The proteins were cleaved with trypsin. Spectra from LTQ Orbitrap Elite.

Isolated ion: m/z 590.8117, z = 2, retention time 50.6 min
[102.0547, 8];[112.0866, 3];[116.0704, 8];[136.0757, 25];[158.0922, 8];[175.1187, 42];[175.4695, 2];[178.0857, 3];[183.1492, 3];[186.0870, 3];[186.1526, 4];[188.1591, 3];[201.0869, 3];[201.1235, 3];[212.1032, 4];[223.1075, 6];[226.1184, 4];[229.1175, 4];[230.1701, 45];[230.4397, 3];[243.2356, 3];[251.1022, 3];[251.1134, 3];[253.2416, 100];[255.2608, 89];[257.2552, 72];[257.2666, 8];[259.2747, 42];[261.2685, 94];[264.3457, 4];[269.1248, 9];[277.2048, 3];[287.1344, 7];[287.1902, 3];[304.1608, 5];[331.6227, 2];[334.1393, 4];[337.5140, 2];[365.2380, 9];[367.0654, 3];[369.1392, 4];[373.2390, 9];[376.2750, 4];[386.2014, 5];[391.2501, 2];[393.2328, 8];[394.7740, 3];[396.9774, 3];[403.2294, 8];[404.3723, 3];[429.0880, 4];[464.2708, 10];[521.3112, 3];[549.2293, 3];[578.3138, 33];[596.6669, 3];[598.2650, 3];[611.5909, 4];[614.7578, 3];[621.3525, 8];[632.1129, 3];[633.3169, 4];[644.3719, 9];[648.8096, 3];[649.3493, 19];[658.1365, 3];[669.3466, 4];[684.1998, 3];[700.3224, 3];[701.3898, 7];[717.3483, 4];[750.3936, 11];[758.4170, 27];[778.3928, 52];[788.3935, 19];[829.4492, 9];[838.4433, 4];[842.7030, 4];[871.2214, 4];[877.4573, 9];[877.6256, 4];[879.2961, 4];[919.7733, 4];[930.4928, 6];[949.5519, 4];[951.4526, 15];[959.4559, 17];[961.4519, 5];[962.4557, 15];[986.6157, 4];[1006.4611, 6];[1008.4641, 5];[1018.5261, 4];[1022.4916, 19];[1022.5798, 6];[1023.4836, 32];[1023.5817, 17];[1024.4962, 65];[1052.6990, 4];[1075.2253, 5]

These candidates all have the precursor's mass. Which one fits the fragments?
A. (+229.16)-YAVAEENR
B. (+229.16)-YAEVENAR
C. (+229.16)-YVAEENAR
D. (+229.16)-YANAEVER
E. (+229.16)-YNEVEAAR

The answer is (+229.16)-YANAEVER, option D. b and y ions with a match: 5 for A, 5 for B, 3 for C, 11 for D and 3 for E.

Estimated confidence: 0.99
Ion assignments:
| m/z | ion |
|---|---|
| 102.0547 | Imm-E |
| 112.0866 | Imm-R-NH3 |
| 136.0757 | Imm-Y |
| 158.0922 | y1-NH3 |
| 175.1187 | y1 |
| 230.1701 | tag ion |
| 287.1344 | y2-NH3 |
| 304.1608 | y2 |
| 365.2380 | a1 |
| 386.2014 | y3-NH3 |
| 393.2328 | b1 |
| 403.2294 | y3 |
| 464.2708 | b2 |
| 578.3138 | b3 |
| 621.3525 | a4 |
| 649.3493 | b4 |
| 700.3224 | y6-NH3 |
| 717.3483 | y6 |
| 750.3936 | a5 |
| 778.3928 | b5 |
| 788.3935 | y7 |
| 877.4573 | b6 |